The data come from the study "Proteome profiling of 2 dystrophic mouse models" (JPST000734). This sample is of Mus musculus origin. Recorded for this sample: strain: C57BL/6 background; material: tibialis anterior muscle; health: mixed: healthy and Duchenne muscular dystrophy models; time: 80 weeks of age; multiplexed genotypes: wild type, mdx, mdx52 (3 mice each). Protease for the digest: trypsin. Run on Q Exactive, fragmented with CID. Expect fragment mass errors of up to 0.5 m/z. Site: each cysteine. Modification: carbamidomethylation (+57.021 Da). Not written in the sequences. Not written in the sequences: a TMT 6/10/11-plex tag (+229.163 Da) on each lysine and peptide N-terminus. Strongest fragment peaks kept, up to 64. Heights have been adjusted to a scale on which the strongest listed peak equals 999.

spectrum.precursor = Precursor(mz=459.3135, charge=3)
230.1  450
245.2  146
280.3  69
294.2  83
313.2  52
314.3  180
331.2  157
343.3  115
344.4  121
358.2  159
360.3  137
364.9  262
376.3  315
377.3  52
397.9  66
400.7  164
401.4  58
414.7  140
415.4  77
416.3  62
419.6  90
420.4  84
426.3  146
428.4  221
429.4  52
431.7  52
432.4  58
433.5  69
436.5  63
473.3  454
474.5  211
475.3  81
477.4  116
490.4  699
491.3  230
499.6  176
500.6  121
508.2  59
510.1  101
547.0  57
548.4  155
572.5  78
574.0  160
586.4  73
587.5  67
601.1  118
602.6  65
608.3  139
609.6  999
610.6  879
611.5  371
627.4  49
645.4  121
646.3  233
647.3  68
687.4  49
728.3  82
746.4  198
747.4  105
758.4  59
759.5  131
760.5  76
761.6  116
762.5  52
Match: AAKVATK
Assignment confidence: fairly confident
Modifications: only the fixed ones
Intensity explained: 7%
Backbone bonds with an ion: 3 of 6
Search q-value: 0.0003
Measured neutral mass: 1374.919 Da
Residues whose order the peaks leave open: A1-V4
Fragment ions:
376.3 → y1
377.3 → y1 isotope
414.7 → b4^2+
477.4 → y2
548.4 → y3